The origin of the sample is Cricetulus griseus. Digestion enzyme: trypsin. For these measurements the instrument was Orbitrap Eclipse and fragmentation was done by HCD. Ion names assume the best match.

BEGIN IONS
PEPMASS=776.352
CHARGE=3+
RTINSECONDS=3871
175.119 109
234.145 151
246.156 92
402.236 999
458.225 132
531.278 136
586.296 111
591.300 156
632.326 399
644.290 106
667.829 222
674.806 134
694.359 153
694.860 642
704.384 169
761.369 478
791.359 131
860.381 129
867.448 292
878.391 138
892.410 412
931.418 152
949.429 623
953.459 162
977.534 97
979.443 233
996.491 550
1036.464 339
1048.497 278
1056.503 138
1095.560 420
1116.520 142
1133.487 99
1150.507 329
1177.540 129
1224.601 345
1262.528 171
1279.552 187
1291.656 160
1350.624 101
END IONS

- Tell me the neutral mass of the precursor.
  2326.034 Da, found by subtracting 1.00728 from the m/z and multiplying the difference by 3.

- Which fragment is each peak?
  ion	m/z
y2	234.145
y4	402.236
y5	531.278
y6	632.326
y7	761.369
y8	892.410
y9	979.443
y10	1036.464
y11	1150.507
y12	1279.552
b6	644.290
b7	791.359
b8	878.391
b9	949.429
b10	1048.497
b11	1177.540
b13++	674.806
y11-NH3	1133.487
y12-NH3	1262.528
b8-H2O	860.381
b9-H2O	931.418

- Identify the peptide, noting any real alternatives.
  1) DDGKLDFSAVENGSMETEPASK (prob. 0.99)

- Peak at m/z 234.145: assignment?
  You are looking at y2 at m/z 234.145, which corresponds to the last 2 residues (SK), charge 1+.